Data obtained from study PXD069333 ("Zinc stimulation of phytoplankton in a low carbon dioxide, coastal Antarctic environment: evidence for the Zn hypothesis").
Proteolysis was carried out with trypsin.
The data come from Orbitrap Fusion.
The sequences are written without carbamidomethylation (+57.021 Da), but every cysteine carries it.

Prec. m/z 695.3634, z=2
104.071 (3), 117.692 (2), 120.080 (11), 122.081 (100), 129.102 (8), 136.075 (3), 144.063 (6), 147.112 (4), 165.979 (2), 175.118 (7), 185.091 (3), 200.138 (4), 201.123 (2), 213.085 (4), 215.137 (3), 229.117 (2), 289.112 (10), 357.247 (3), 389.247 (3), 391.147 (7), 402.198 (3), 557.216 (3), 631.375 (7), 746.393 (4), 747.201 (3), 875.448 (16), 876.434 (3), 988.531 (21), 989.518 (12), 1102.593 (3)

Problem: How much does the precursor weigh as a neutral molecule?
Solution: The expression (m/z − 1.00728) × 2 evaluates to 1388.712 Da.

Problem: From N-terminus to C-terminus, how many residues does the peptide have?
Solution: The peptide has 12 residues.

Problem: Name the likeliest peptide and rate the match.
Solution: SSNIIEDLETLR, probability 99%

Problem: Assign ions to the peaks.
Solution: 175.118 (y1); 289.112 (b3); 389.247 (y3); 402.198 (b4); 631.375 (y5); 746.393 (y6); 875.448 (y7); 988.531 (y8)

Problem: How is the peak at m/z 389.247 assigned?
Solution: m/z 389.247 is assigned as y3, that is, the last 3 residues (TLR), charge 1+.

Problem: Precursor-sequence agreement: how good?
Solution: With a calculated m/z of 695.3646, the error comes to -1.8 ppm.